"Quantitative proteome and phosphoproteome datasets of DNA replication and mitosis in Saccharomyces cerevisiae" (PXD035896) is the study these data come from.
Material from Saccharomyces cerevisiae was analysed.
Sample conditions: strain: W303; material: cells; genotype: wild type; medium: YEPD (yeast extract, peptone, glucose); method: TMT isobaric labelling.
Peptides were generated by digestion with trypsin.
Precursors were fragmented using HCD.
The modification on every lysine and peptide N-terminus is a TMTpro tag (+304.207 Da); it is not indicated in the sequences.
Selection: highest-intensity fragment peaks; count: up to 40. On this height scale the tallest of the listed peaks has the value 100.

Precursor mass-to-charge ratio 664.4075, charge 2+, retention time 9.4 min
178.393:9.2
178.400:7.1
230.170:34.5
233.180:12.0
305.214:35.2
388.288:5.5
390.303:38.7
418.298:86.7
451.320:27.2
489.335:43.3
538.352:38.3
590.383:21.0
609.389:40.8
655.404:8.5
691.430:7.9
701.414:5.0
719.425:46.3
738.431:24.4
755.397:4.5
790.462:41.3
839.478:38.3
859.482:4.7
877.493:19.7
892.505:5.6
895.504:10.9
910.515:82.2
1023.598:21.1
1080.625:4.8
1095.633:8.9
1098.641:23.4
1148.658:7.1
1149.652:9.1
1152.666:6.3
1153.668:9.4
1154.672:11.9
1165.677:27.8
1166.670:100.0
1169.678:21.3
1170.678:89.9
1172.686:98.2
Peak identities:
- 305.214: whole tag
- 390.303: a1
- 418.298: b1
- 451.320: y1
- 489.335: b2
- 538.352: y2
- 590.383: b3
- 609.389: y3
- 655.404: p-H2O^2
- 691.430: a4
- 701.414: b4-H2O
- 719.425: b4
- 738.431: y4
- 790.462: b5
- 839.478: y5
- 859.482: b6-H2O
- 877.493: b6
- 892.505: y6-H2O
- 910.515: y6
Likeliest peptide: IATEASK (0.99)
Modifications: only the fixed ones | Calculated mass: 1326.8004 Da | Precursor mass error: +0.0 ppm | Share of listed intensity explained: 54% | Backbone bonds with an ion: 6 of 6 | Residues the ladder does not order: none